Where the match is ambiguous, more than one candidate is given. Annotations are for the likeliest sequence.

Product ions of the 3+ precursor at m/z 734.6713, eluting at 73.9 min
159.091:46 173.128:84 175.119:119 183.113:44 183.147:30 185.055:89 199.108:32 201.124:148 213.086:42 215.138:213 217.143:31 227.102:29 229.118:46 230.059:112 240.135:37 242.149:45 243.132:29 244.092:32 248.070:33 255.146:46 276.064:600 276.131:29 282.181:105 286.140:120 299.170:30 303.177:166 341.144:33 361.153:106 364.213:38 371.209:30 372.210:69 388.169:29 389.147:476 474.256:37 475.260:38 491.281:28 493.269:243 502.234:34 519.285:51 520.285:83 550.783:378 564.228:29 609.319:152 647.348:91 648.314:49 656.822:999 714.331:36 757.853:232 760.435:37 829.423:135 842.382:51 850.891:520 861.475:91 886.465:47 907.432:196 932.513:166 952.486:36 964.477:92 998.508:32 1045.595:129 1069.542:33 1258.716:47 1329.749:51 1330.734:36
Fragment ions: 175.119 = y(1); 829.423 = y(8); 493.269 = y(9)++; 550.783 = y(10)++; 656.822 = y(12)++; 714.331 = y(13)++; 757.853 = y(14)++; 850.891 = y(15)++; 907.432 = y(16)++; 276.064 = b(2); 389.147 = b(3); 502.234 = b(4); 255.146 = y(2)-NH3; 648.314 = y(12)-NH3++; 842.382 = y(15)-NH3++; 248.070 = a(2); 361.153 = a(3); 173.128 = internal-IS-CO; 183.113 = internal-IS-H2O; 201.124 = internal-IS; 213.086 = internal-DP; 229.118 = internal-DL; 159.091 = imm W
Sequences that fit:
1. C(cam)DLLWSDPDDRGGWGISPR	99%
Elemental formula: C95H140N28O31S | Theoretical neutral mass: 2200.9960 Da | Precursor error: -1.8 ppm | Bond coverage: 10 of 18

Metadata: Sample from Homo sapiens. Sample conditions: clinical group: rheumatoid arthritis; material: CD4+ T cells; method: LC-MS/MS Q Exactive. Tandem mass spectra were obtained by HCD.